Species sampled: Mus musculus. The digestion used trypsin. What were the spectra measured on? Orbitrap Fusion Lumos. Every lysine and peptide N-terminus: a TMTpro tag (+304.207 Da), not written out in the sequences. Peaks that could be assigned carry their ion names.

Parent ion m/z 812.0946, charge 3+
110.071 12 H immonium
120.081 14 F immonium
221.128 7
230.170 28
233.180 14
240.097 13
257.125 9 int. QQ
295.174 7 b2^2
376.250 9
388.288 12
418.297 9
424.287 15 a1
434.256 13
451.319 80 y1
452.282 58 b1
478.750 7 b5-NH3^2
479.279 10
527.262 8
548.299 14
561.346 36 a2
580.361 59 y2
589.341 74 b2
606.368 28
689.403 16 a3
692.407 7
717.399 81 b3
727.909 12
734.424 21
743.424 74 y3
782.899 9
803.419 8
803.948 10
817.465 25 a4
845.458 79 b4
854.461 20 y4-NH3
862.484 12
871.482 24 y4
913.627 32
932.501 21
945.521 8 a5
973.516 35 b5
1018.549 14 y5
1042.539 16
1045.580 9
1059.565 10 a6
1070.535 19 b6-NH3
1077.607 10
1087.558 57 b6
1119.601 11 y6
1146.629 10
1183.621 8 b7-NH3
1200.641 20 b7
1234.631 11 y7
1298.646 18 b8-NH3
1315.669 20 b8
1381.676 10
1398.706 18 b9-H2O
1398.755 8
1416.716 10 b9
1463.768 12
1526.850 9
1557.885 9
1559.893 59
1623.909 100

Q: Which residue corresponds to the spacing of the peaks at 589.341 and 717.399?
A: Gap: 128.058 | Match: glutamine (Q) | Residue mass: 128.059

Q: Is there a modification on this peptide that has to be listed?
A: No, there is none to report.

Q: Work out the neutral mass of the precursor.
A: In daltons, 2433.262, from (m/z − 1.00728) × 3.

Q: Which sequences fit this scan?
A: FHQQQNLDTFQYEK
Reliability: 99%

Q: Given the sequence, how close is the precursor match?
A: A theoretical m/z of 812.0931 puts the error at +1.9 ppm.

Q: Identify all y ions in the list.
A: y1, y2, y3, y4, y5, y6 and y7.

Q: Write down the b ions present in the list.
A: b1, b2, b3, b4, b5, b6, b7, b8 and b9.

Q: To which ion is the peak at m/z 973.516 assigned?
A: The peak at m/z 973.516 is the ion b5, which here means the first 5 residues (FHQQQ), charge 1+.